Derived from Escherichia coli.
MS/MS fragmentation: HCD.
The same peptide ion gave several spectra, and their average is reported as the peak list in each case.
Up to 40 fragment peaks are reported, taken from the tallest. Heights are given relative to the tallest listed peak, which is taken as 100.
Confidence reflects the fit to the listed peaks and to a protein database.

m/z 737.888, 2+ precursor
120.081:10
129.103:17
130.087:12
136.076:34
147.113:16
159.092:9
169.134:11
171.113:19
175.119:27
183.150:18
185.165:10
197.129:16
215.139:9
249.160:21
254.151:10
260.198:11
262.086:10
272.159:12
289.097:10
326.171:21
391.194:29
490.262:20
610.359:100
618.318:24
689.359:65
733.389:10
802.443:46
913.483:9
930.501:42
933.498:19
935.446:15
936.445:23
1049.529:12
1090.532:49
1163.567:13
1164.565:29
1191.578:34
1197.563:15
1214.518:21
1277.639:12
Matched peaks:
| m/z | ion |
|---|---|
| 175.119 | y1 |
| 391.194 | y3 |
| 490.262 | y4 |
| 618.318 | y5 |
| 689.359 | y6 |
| 802.443 | y7 |
| 930.501 | y8 |
| 1090.532 | y9 |
| 1191.578 | y10 |
| 171.113 | b2 |
| 913.483 | y8-17 |
| 197.129 | int. LT-18 |
| 215.139 | int. LT |
| 254.151 | int. GLT-18 |
| 262.086 | int. TC[+57.0215] |
| 272.159 | int. GLT |
| 289.097 | int. C[+57.0215]Q |
Putative IDs: {"IGLTC[+57.0215]QLAQVSER": "99%"}
Monoisotopic mass: 1473.7610 Da
Matched intensity: 48%